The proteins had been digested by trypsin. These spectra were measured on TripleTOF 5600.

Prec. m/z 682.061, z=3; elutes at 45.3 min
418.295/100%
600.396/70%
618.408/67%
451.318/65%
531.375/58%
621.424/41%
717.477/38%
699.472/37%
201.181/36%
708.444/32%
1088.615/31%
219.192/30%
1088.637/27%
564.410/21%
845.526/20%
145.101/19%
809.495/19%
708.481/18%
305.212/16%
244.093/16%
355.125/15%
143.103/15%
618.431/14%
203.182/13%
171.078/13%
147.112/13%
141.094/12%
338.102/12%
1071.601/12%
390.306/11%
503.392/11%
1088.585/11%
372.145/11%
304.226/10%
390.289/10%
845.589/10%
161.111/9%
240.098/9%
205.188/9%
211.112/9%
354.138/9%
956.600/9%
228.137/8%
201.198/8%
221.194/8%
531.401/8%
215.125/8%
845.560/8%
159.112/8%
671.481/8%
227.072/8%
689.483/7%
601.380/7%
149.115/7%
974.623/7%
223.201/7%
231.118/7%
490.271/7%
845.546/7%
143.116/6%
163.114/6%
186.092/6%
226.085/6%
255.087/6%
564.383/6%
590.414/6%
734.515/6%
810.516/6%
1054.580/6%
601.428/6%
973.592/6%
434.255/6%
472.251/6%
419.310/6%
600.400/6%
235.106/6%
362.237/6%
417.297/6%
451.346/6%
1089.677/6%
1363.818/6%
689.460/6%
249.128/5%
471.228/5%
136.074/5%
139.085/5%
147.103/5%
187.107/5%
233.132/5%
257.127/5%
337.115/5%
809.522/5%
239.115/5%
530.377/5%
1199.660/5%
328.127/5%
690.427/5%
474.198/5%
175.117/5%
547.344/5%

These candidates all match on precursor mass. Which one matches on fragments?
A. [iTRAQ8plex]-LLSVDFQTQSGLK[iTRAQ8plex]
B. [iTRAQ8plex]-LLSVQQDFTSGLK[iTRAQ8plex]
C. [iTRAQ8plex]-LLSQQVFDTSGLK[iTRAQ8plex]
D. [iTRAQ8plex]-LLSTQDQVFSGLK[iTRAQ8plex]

Option B, [iTRAQ8plex]-LLSVQQDFTSGLK[iTRAQ8plex].

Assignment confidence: 99%
Identified fragments:
m/z 418.295: b1+
m/z 618.408: b3+
m/z 451.318: y1+
m/z 531.375: b2+
m/z 621.424: y3+
m/z 717.477: b4+
m/z 699.472: b4-H2O+
m/z 708.444: y4+
m/z 1088.615: b7+
m/z 564.410: y2+
m/z 809.495: y5+
m/z 305.212: tag ion
m/z 244.093: internal-QD
m/z 1071.601: y7+
m/z 390.306: a1+
m/z 503.392: a2+
m/z 159.112: internal-SV-CO
m/z 689.483: a4+
m/z 845.546: b5+
m/z 590.414: a3+
m/z 1054.580: y7-NH3+
m/z 973.592: b6+
m/z 600.400: b3-H2O+
m/z 187.107: internal-SV
m/z 1199.660: y8+